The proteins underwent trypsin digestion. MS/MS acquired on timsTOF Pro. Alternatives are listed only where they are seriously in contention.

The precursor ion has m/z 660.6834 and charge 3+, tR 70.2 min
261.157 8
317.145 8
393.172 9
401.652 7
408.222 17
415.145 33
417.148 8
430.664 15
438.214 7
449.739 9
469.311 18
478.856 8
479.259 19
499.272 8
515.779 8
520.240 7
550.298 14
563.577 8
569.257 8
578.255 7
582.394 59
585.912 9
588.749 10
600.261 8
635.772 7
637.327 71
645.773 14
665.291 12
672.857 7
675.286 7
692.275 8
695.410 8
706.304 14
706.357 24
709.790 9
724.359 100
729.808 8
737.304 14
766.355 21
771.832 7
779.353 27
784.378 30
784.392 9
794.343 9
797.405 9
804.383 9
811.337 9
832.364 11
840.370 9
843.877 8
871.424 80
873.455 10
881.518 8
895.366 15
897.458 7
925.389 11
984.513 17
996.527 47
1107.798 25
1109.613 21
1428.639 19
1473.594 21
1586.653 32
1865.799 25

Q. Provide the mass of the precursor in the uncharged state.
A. Multiplying (m/z − 1.00728) by 3 gives a neutral mass of 1979.028 Da.

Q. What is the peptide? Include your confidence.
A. VLKQIPDSDLFSSAAFGGK - confident, 99%

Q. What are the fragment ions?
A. 261.157 is y3+; 408.222 is y4+; 479.259 is y5+; 550.298 is y6+; 637.327 is y7+; 724.359 is y8+; 871.424 is y9+; 984.513 is y10+; 469.311 is b4+; 582.394 is b5+; 996.527 is b9+; 1109.613 is b10+; 317.145 is SSAA internal; 393.172 is FSSA internal; 415.145 is PDSD internal

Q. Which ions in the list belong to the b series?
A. b4, b5, b9 and b10.